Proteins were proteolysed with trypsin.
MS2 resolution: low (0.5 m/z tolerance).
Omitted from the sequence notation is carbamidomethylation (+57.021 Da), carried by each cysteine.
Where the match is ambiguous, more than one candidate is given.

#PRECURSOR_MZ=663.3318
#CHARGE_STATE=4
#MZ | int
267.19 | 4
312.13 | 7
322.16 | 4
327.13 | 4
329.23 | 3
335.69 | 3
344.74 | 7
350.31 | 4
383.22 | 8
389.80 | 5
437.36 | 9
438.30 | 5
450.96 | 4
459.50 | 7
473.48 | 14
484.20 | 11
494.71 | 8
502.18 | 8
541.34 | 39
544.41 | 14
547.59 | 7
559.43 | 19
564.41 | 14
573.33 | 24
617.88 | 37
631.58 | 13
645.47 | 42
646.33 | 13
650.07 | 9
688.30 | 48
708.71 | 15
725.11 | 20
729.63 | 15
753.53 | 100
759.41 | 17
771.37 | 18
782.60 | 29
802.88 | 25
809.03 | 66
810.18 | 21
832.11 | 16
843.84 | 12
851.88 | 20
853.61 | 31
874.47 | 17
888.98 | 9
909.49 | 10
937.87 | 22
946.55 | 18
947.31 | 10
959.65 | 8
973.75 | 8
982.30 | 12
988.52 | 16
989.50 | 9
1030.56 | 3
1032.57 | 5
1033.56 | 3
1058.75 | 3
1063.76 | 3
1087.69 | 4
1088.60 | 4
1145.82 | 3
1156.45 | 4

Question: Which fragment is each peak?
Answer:
mz,ion
322.16,b3-H2O
383.22,y3
473.48,b8++
484.20,y4
494.71,y9++
541.34,y5
544.41,y10++
573.33,b10++
617.88,y11++
688.30,y6 or b6
725.11,y13++
753.53,y14++
759.41,y7
771.37,y21+++
782.60,b14++
809.03,y22+++
832.11,b15++
851.88,y23+++
853.61,y16++
874.47,y8 or b7
888.98,y17++ or b16++
946.55,b17++
982.30,y18++ or b18++
988.52,y9
989.50,y9 iso1
1032.57,b9
1033.56,b9 iso1
1063.76,y19++
1087.69,y10

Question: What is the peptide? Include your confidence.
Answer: PELGKYWASLGDVFVNDAFGTAHR
Assignment confidence: 99%

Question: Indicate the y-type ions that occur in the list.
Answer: y3, y4, y5, y7, y9, y10, y11, y13, y14, y16, y19, y21, y22 and y23.

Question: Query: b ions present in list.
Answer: b8, b9, b10, b14, b15 and b17.

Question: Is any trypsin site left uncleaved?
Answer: 1: after K5.